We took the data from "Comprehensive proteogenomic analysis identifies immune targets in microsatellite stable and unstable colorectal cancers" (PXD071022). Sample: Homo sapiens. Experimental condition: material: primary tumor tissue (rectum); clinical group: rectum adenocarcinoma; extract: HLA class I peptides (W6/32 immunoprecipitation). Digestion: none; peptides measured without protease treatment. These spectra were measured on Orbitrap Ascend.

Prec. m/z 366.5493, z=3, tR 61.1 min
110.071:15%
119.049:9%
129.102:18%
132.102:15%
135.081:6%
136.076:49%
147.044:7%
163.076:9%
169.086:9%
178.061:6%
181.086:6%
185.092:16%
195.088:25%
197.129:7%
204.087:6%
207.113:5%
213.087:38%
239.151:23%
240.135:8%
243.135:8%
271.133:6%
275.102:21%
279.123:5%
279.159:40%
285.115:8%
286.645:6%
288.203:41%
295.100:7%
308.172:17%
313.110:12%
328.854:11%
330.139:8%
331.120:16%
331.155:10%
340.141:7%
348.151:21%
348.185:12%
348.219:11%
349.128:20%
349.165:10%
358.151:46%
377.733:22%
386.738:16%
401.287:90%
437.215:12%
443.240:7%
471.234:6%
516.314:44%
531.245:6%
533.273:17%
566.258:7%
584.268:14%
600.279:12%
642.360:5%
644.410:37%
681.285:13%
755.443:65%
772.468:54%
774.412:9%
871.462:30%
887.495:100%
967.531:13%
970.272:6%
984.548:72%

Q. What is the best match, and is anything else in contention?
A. LPDQKDLRL (99%)

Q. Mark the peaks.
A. 132.10: y1+ | 185.09: int. PD-CO | 213.09: int. PD | 288.20: y2+ | 328.85: y8+++ | 377.73: y6-H2O++ | 386.74: y6++ | 401.29: y3+ | 516.31: y4+ | 584.27: int. PDQKD | 644.41: y5+ | 755.44: y6-NH3+ | 772.47: y6+ | 887.50: y7+ | 984.55: y8+